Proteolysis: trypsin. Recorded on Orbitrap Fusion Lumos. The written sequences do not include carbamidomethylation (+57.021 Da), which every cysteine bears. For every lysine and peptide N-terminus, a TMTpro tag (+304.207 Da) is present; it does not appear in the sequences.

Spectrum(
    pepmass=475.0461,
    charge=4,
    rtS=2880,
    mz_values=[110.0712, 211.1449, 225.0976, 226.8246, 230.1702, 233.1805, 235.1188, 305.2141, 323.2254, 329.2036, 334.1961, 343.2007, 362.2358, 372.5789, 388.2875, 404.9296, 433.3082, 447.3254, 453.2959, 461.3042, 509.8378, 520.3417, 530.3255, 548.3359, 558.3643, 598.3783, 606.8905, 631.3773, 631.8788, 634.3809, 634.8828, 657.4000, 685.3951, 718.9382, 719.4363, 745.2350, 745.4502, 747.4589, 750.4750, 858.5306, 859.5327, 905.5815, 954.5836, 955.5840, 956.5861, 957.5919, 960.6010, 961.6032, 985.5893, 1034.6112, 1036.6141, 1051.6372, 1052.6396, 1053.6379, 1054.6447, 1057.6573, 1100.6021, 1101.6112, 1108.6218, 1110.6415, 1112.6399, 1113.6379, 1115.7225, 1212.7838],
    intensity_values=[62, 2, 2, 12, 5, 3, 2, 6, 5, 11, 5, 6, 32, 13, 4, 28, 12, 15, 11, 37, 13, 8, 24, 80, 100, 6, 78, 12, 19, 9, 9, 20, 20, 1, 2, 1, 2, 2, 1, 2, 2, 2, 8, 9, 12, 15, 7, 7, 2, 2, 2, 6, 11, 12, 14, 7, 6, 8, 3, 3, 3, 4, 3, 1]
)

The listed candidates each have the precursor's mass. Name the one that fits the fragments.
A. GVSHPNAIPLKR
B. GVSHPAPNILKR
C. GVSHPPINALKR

Choice C (GVSHPPINALKR). The counts of b and y ions that match are 12 for A, 12 for B and 15 for C.

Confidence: 99%
Peak annotations: imm(H) 110.0712, int. PI 211.1449, int. SH 225.0976, int. HP 235.1188, tag ion 305.2141, b4-H2O^2 334.1961, b4^2 343.2007, b1 362.2358, y7^3 372.5789, y8^3 404.9296, a2 433.3082, y5^2 453.2959, b2 461.3042, y6^2 509.8378, a3 520.3417, b3-H2O 530.3255, b3 548.3359, y7^2 558.3643, y8-NH3^2 598.3783, y8^2 606.8905, a4 657.4000, b4 685.3951, y10^2 718.9382, y10^2 isotope 719.4363, y5 905.5815, y7 1115.7225, y8 1212.7838